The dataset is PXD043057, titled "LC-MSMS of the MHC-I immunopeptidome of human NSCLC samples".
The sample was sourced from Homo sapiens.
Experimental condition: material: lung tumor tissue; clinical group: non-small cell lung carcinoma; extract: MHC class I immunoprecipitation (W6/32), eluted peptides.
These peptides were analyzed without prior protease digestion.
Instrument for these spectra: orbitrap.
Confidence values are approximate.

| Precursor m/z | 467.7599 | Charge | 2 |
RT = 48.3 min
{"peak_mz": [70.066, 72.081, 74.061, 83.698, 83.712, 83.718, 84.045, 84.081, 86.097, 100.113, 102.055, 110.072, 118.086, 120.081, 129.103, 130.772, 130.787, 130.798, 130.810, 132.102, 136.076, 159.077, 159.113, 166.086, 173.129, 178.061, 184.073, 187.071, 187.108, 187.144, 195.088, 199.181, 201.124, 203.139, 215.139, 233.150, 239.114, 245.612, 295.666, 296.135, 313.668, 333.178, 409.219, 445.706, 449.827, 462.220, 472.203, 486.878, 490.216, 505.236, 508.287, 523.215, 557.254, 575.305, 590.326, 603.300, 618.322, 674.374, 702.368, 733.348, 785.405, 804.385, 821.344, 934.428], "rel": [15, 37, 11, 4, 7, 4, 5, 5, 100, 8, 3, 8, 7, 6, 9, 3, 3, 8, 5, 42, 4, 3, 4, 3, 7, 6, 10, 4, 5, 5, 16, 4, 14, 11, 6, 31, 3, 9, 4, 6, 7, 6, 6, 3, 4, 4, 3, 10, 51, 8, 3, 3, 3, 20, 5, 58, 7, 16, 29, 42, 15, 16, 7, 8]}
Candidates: {"GHSAHIVTL": 0.99}
Modifications: none
Elemental formula: C41H67N13O12
Calculated mass: 933.5032 Da
Backbone bonds with an ion: 5 of 8
Protein's organism: Homo sapiens
Observed mass: 933.505 Da
Ion assignments: 72.08 is immonium V, 74.06 is immonium T, 86.10 is immonium L/I, 110.07 is immonium H, 132.10 is y1, 159.08 is SA internal, 173.13 is VT-CO internal, 195.09 is b2, 201.12 is VT internal, 215.14 is y2-H2O, 233.15 is y2, 245.61 is b5++, 296.14 is HSA internal, 409.22 is SAHI internal, 462.22 is a5, 472.20 is b5-H2O, 490.22 is b5, 575.31 is a6, 603.30 is b6, 674.37 is a7, 702.37 is b7, 785.41 is b8-H2O